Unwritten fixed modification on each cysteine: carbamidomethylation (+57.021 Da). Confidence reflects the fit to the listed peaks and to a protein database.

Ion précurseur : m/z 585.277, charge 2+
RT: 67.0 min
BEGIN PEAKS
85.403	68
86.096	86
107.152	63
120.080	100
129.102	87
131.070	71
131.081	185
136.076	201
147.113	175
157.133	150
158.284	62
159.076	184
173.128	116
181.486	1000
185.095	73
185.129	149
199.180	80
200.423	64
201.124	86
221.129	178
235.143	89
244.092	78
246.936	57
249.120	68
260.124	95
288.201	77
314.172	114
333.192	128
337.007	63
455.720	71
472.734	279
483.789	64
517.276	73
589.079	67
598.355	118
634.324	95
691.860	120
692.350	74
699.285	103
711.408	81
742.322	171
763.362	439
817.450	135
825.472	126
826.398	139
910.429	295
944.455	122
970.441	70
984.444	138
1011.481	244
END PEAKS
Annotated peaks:
- 147.113: y1
- 333.192: y2
- 634.324: y5
- 763.362: y6
- 910.429: y7
- 455.720: y7(2+)
- 1011.481: y8
- 159.076: b2
- 260.124: b3
- 129.102: y1-18
- 131.081: a2
- 120.080: immonium F
Proposed peptide: SATFEDSVWK
Certainty: very strong
Could also be: none
Formula: C53H76N12O18; Share of listed intensity explained: 30%; Bond coverage: 6 of 9; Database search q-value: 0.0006; Order not shown by the fragments: S1-A2, D6-V8

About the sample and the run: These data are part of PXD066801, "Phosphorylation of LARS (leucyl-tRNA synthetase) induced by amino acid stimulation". Source species: Homo sapiens. Proteins were proteolysed with trypsin. The measurements were made on Orbitrap Eclipse.